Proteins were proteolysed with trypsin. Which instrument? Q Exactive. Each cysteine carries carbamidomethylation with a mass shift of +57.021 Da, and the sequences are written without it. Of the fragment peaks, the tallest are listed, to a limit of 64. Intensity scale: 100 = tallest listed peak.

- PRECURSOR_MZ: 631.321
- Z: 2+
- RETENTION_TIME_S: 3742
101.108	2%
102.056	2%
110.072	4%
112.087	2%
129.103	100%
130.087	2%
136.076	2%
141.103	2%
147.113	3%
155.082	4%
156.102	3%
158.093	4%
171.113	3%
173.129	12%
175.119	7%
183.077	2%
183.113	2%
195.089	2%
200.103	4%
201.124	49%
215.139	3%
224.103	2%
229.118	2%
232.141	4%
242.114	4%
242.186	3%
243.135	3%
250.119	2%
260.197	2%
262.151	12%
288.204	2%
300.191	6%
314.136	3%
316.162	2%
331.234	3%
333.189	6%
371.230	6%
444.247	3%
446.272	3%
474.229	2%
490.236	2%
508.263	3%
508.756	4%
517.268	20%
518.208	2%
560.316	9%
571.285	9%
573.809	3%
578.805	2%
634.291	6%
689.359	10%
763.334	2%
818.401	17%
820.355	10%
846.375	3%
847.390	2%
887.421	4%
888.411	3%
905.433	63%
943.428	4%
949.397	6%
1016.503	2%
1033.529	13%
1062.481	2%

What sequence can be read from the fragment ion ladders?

With a charge of 2+, the precursor at m/z 631.321 amounts to 1260.627 Da as a neutral molecule.

y series, reading in from the C-terminus, initial value water plus a proton (19.018):
y1 175.119: +156.101 = R
y2 232.141: +57.022 = G
y3 333.189: +101.048 = T
y4 446.272: +113.083 = L/I
y5 560.316: +114.044 = N
y6 689.359: +129.043 = E
y7 818.401: +129.042 = E
y8 905.433: +87.032 = S
y9 1033.529: +128.096 = K
Beyond the last y ion, up to the whole peptide (MH+): 228.11 = tentatively D + L/I, or E + V, or M + P, or N + N, order unknown

Stepping through the b ions from the N-terminus, beginning from a proton (1.007):
b2 229.118: +228.111 = tentatively D + L/I, or E + V, or M + P, order unknown
b4 444.247: +215.129 = tentatively K + S, order unknown

That gives (228.111 Da)KSEENLTGR; these steps do not settle the rest. L stands for leucine or isoleucine, which have the same mass.

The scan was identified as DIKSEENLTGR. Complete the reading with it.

The gap of 228.111 is DI, calculated 228.111.
The peptide's calculated mass is 1260.631 Da.

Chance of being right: 99%
Fragment annotation:
175.119  y1
232.141  y2
333.189  y3
446.272  y4
560.316  y5
689.359  y6
818.401  y7
905.433  y8
1033.529  y9
517.268  y9++
573.809  y10++
229.118  b2
444.247  b4
158.093  y1-NH3
316.162  y3-NH3
887.421  y8-H2O
888.411  y8-NH3
1016.503  y9-NH3
508.263  y9-H2O++
508.756  y9-NH3++
201.124  a2
215.139  internal LT
242.186  internal IK
101.108  immonium K
102.056  immonium E
112.087  immonium R-NH3